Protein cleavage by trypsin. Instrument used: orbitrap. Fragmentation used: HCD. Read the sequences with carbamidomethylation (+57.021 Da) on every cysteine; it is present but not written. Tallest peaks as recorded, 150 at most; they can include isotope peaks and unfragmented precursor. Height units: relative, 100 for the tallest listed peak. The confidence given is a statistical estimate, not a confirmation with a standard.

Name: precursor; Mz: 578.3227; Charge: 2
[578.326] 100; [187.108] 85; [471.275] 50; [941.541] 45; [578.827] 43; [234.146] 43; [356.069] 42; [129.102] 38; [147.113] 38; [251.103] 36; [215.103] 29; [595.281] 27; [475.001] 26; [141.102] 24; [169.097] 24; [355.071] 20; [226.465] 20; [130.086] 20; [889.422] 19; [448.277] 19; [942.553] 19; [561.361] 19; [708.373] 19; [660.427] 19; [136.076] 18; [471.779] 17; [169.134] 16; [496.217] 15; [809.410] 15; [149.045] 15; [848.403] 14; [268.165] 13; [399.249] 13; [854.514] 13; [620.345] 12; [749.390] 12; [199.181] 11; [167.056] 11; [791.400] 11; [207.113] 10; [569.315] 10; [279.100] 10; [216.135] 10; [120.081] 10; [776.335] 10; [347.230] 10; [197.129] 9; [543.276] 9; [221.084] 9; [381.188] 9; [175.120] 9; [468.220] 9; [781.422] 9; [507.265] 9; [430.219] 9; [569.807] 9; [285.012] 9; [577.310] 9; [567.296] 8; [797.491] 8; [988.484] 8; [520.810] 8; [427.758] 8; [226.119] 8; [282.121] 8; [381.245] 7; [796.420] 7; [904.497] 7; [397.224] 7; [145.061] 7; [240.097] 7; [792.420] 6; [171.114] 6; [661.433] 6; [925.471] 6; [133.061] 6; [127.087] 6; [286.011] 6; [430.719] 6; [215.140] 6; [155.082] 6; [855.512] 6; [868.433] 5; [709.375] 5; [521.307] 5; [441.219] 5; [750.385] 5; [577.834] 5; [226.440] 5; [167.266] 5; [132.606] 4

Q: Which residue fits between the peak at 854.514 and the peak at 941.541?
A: Gap 87.027: serine (S), residue mass 87.032.

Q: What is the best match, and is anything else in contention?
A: DVSGHVITLSK (very strong)

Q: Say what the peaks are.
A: 578.326: parent++ | 187.108: a2 | 471.275: y9++ | 941.541: y9 | 578.827: parent++ iso1 | 234.146: y2 | 129.102: y1-H2O | 147.113: y1 | 215.103: b2 | 595.281: b6 | 130.086: y1-NH3 | 448.277: y4 | 942.553: y9 iso1 | 561.361: y5 | 708.373: b7 | 660.427: y6 | 471.779: y9++ iso1 | 496.217: b5 | 809.410: b8 | 399.249: y7++ | 854.514: y8 | 791.400: b8-H2O | 569.315: parent-H2O++ | 216.135: y2-H2O | 347.230: y3 | 197.129: int IT-H2O | 381.188: int VSGH | 468.220: a5 | 781.422: a8 | 569.807: parent-NH3++ | 797.491: y7 | 520.810: y10++ | 427.758: y8++ | 282.121: int SGH | 904.497: b9-H2O | 145.061: int SG | 661.433: y6 iso1 | 215.140: int IT | 855.512: y8 iso1 | 709.375: b7 iso1 | 521.307: y10++ iso1

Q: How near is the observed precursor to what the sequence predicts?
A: We calculate m/z 578.3220, so the error is +1.1 ppm.

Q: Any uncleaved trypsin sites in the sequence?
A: No missed cleavages.

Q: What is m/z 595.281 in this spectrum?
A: At m/z 595.281: b6, corresponding to the first 6 residues (DVSGHV), charge 1+.